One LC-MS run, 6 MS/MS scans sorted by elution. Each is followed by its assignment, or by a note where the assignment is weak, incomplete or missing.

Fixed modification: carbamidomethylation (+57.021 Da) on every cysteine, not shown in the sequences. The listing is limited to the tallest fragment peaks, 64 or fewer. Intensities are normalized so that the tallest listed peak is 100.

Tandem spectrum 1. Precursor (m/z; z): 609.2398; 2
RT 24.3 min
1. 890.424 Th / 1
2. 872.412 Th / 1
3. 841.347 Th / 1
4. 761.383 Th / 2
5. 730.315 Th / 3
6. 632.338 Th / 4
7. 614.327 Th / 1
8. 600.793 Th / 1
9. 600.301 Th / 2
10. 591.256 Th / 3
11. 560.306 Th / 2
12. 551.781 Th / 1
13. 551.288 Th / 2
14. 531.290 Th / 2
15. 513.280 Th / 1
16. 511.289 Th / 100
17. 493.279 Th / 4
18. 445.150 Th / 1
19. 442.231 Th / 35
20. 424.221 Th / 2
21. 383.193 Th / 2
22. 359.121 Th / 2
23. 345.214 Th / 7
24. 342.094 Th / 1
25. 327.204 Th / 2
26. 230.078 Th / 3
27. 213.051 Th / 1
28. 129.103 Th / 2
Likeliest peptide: DNEETSSLS[+79.9663]R
Confidence: 0.30
Lower-ranked matches: DNEETS[+79.9663]SLSR - 0.25; DNEETSS[+79.9663]LSR - 0.25; DNEET[+79.9663]SSLSR - 0.05
Protein: APC membrane recruitment protein 2 (AMER2, Q8N7J2); Position in protein: 574-583
What each peak is for the leading candidate: y6 at 730.32; b2 at 230.08; b3 at 359.12; y5-98 at 531.29; y6-98 at 632.34; y7-98 at 761.38; y7-18 at 841.35; y8-98 at 890.42; b2-17 at 213.05; b3-17 at 342.09

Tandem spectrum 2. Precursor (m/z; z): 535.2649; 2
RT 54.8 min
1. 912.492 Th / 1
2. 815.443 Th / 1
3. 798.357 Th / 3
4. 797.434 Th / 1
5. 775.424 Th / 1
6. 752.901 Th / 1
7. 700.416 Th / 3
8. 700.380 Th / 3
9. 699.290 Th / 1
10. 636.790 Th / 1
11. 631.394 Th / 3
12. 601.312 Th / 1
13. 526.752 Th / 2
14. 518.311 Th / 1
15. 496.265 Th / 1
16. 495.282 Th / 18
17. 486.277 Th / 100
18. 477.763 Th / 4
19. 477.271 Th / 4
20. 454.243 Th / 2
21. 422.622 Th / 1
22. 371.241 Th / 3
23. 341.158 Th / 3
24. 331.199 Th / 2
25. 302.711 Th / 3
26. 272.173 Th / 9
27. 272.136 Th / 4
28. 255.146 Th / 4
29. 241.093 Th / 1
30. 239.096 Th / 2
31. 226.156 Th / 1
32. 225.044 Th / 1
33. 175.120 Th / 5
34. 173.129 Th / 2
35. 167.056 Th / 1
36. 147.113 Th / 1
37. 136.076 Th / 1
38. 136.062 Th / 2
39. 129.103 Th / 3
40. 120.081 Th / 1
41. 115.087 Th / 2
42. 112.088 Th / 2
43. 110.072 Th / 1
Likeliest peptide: RDS[+79.9663]LFVPR
Confidence: 0.99
Lower-ranked matches: none
Calculated monoisotopic mass: 1068.5117 Da; Cleavages seen: 6 of 7; Protein: Sodium channel protein type 1 subunit alpha (SCN1A, P35498); Position in protein: 605-612; Order taken from the database: R1-D2
What each peak is: y1 at 175.12; y2 at 272.17; y3 at 371.24; y4 at 518.31; y5 at 631.39; b2 at 272.14; b5 at 699.29; b6 at 798.36; y2-17 at 255.15; y6-98 at 700.42; y7-98 at 815.44; b3-98 at 341.16; b4-98 at 454.24; b5-98 at 601.31; b6-98 at 700.38; b7-98 at 797.43; prec-98^2 at 486.28; prec-17^2 at 526.75; immonium R-17 at 112.09; immonium F at 120.08

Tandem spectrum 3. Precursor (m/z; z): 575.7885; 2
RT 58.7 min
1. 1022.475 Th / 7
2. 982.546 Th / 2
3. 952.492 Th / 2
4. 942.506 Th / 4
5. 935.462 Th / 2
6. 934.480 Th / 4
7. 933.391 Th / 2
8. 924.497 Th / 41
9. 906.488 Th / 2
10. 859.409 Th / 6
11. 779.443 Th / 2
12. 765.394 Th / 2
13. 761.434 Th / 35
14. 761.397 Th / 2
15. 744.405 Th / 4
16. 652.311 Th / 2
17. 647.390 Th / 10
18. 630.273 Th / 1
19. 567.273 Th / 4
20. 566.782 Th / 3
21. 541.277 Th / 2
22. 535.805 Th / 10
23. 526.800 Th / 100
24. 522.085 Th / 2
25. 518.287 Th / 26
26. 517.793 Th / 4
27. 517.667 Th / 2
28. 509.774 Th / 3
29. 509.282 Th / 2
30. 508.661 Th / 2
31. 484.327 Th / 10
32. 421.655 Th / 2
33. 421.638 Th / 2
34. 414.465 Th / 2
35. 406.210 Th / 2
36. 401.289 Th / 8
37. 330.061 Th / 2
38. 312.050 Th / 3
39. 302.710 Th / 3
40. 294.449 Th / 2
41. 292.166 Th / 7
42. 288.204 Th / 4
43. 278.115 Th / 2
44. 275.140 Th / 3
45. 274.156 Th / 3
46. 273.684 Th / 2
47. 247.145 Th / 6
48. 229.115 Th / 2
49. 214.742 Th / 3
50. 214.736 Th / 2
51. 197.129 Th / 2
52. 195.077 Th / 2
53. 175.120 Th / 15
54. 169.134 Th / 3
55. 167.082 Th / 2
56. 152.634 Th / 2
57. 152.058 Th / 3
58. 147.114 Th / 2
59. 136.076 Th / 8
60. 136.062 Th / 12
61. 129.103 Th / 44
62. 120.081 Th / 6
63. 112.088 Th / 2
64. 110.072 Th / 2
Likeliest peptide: KYNYT[+79.9663]LLR
Confidence: 0.99
Lower-ranked matches: none
Calculated monoisotopic mass: 1149.5584 Da; Cleavages seen: 6 of 7; Protein: UBX domain-containing protein 6 (UBXN6, Q9BZV1); Position in protein: 333-340; Order taken from the database: Y4-T5
What each peak is: y1 at 175.12; y2 at 288.20; y3 at 401.29; y6 at 859.41; y7 at 1022.48; b2 at 292.17; b3 at 406.21; y4-98 at 484.33; y5-98 at 647.39; y6-98 at 761.43; y7-98 at 924.50; b2-18 at 274.16; b2-17 at 275.14; b5-98 at 652.31; b6-98 at 765.39; prec-98^2 at 526.80; prec-18^2 at 566.78; prec-17^2 at 567.27; internal YN at 278.12; immonium R-17 at 112.09; immonium Y at 136.08

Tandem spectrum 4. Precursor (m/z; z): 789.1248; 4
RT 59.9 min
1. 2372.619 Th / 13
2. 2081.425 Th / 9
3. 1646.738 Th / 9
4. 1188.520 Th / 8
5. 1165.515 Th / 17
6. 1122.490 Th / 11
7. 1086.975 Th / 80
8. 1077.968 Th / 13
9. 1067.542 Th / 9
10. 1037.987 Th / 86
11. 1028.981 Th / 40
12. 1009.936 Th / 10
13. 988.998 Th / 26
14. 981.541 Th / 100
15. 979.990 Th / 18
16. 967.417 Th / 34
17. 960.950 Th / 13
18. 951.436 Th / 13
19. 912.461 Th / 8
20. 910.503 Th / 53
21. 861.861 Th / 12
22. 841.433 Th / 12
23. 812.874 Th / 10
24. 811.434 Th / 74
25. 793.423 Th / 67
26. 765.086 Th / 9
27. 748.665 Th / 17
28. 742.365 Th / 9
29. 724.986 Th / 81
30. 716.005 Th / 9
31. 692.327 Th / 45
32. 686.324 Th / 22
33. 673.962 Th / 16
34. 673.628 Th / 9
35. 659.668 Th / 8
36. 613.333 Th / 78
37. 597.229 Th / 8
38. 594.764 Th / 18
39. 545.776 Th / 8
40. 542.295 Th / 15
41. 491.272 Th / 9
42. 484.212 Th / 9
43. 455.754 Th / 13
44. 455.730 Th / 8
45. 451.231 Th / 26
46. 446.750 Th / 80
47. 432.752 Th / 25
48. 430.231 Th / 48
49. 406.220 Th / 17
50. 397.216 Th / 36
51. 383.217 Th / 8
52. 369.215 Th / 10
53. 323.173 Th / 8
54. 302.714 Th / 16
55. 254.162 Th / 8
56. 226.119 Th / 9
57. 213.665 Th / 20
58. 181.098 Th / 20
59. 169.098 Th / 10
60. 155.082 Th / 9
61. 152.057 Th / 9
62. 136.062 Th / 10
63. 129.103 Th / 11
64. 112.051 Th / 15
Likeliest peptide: KAEAAAAPTVAPGPAQPGHVS[+79.9663]PTPATTS[+79.9663]PGEK
Confidence: 0.85
Lower-ranked matches: other - 0.15
Calculated monoisotopic mass: 3152.4581 Da; Cleavages seen: 12 of 31; Protein: Numb-like protein (NUMBL, Q9Y6R0); Position in protein: 243-274; Order taken from the database: K1-A6, P8-T9, P12-G13, P14-Q16, P17-G18, H19-S21, P22-T23, P24-T27, P29-K32
What each peak is: y4 at 430.23; y5 at 597.23; y9 at 967.42; y9^2 at 484.21; y11 at 1165.52; y16^2 at 861.86; y19^2 at 1009.94; y19^3 at 673.63; y21^2 at 1086.98; y21^3 at 724.99; y22^2 at 1122.49; y22^3 at 748.67; b6 at 542.30; b7 at 613.33; b9 at 811.43; b9^2 at 406.22; b10 at 910.50; b10^2 at 455.75; b11 at 981.54; b11^2 at 491.27; b18^2 at 793.42; y1-18 at 129.10; y11-98 at 1067.54; y16-98^2 at 812.87; y19-98^2 at 960.95; y21-98^2 at 1037.99; y21-18^2 at 1077.97; b9-18^2 at 397.22; b10-18^2 at 446.75; internal PG at 155.08; internal AP at 169.10; internal QP at 226.12; internal APGP at 323.17; internal APTV at 369.22; internal PGPAQ at 451.23; y19^3+i at 673.96

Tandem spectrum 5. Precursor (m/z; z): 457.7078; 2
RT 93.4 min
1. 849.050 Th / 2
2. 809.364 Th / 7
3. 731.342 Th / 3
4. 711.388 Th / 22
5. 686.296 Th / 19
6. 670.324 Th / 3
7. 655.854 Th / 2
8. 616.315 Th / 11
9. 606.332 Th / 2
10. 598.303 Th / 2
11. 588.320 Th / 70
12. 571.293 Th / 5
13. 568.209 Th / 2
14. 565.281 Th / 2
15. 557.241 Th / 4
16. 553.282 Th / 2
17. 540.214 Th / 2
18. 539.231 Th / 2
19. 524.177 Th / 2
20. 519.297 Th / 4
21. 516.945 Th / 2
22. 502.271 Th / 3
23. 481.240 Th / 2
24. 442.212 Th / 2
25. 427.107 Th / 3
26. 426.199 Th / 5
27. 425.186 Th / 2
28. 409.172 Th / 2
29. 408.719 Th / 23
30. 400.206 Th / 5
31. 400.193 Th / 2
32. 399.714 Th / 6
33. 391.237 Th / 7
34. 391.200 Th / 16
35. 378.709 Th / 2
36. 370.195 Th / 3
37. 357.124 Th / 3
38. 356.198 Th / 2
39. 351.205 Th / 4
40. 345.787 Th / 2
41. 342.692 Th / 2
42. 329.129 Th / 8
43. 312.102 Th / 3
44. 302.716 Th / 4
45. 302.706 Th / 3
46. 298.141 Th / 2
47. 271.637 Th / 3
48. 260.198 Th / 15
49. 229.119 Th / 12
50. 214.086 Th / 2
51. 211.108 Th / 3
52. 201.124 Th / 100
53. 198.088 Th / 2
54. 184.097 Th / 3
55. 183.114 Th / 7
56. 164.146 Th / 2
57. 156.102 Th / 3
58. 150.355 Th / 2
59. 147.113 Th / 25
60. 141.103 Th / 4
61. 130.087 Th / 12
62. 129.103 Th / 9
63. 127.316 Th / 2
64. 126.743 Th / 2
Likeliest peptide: DLS[+79.9663]QMLK
Confidence: 0.95
Lower-ranked matches: none
Calculated monoisotopic mass: 913.3980 Da; Cleavages seen: 6 of 6; Order taken from the database: none
What each peak is: y1 at 147.11; y2 at 260.20; y3 at 391.24; y4 at 519.30; y5 at 686.30; y6^2 at 400.19; b2 at 229.12; b4 at 524.18; y1-18 at 129.10; y1-17 at 130.09; y4-17 at 502.27; y5-98 at 588.32; y6-98^2 at 351.21; b2-18 at 211.11; b3-98 at 298.14; b4-98 at 426.20; b5-98 at 557.24; b6-98 at 670.32; a2 at 201.12; prec-98^2 at 408.72; internal S[+79.9663]QM at 427.11

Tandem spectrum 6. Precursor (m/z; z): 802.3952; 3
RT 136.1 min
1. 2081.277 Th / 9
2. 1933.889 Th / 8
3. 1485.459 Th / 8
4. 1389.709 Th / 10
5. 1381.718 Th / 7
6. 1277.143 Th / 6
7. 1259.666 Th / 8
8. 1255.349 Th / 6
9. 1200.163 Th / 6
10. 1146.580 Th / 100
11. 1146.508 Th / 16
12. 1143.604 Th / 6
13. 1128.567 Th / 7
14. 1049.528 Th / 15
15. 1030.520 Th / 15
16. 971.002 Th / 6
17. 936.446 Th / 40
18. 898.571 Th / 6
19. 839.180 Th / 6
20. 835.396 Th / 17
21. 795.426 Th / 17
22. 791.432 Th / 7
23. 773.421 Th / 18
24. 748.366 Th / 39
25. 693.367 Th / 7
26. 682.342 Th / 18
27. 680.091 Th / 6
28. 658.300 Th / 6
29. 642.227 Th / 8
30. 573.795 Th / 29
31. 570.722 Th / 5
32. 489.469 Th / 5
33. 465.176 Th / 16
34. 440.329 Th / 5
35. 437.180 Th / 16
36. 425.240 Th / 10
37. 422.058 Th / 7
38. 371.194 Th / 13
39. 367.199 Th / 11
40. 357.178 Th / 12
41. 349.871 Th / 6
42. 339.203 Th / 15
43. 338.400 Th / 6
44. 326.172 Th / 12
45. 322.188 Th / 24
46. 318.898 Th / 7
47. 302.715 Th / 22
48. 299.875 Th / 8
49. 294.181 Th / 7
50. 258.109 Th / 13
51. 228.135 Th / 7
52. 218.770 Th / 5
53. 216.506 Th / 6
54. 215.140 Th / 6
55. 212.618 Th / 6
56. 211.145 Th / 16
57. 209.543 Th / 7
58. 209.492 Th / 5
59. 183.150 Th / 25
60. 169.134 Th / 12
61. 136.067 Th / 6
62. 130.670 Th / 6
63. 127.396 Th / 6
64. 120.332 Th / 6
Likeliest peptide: ST[+79.9663]PVPEVVQELPLTSPVDDFR
Confidence: 0.65
Lower-ranked matches: S[+79.9663]TPVPEVVQELPLTSPVDDFR - 0.25
Protein: Occludin (OCLN, Q16625); Position in protein: 344-364
What each peak is for the leading candidate: y2 at 322.19; y6 at 748.37; y7 at 835.40; y8 at 936.45; y9 at 1049.53; y10 at 1146.58; y10^2 at 573.80; y11 at 1259.67; y17^2 at 971.00; b4 at 465.18; b10 at 1146.51; y10-18 at 1128.57; b4-98 at 367.20; b8-98 at 791.43; a4 at 437.18; internal LP-28 at 183.15; internal LP at 211.15; internal LT at 215.14; internal VQ at 228.14; internal QE at 258.11; internal PVP at 294.18; internal VPE at 326.17; internal VQE at 357.18; internal QEL at 371.19; internal VPEV at 425.24; internal PEVVQE at 682.34

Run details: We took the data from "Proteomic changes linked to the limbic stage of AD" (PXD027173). Derived from Homo sapiens. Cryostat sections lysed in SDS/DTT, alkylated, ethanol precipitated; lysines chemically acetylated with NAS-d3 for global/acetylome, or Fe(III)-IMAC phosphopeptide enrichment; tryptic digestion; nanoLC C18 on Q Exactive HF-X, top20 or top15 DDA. The proteins underwent trypsin digestion. Peptides were fragmented with HCD.